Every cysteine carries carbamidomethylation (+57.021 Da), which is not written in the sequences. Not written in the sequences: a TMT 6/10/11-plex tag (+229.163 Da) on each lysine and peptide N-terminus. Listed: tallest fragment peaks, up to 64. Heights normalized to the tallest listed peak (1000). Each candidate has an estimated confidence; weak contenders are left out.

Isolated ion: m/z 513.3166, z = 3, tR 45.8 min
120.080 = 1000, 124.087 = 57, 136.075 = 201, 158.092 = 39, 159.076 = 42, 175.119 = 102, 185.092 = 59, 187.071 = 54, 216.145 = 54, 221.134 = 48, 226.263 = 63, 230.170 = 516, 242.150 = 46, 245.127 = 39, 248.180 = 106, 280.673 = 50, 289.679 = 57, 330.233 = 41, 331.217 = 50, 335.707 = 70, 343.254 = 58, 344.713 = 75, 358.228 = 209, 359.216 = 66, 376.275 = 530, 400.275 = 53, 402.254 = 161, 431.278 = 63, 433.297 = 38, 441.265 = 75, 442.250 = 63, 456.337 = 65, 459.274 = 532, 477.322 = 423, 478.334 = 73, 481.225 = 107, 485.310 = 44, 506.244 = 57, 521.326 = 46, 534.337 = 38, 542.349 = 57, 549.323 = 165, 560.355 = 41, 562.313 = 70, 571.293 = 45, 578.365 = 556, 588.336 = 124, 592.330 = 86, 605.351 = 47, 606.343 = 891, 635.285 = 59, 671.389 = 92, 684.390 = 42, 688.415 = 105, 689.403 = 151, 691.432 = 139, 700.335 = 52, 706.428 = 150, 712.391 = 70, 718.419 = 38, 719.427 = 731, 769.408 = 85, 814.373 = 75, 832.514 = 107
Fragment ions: {"120.080": "imm(F)", "230.170": "intact tag", "242.150": "int. LQ", "330.233": "a1", "344.713": "y4-H2O 2+", "358.228": "b1", "376.275": "y1", "431.278": "a2", "441.265": "b2-H2O", "442.250": "b2-NH3", "459.274": "b2", "477.322": "y2", "560.355": "y3-H2O", "578.365": "y3", "588.336": "b3-H2O", "606.343": "b3", "688.415": "y4-H2O", "689.403": "y4-NH3", "691.432": "a4", "706.428": "y4", "719.427": "b4", "832.514": "b5"}
Peptide call: QTFLLQTTK [almost certain, 99%]
Modifications: only the fixed ones; Chemical formula: C65[13C]8H122N14[15N]2O19; Matched intensity: 70%; Cleavages seen: 8 of 8; From protein: Metastasis-associated protein MTA2 (MTA2, O94776); Position in protein: 452-460; Protein's organism: Homo sapiens

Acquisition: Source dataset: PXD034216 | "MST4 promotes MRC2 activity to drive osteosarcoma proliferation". The sample was obtained from Homo sapiens. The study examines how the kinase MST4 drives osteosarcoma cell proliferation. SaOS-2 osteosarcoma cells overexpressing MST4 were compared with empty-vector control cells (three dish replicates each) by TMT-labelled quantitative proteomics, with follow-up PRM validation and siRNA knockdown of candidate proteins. Experimental condition: strain: SaOS-2; material: osteosarcoma cells; tmt mix: MST4 overexpression and empty vector control, three replicates each. Protein digestion was performed with trypsin. Note that the data were acquired on Orbitrap Fusion with HCD fragmentation.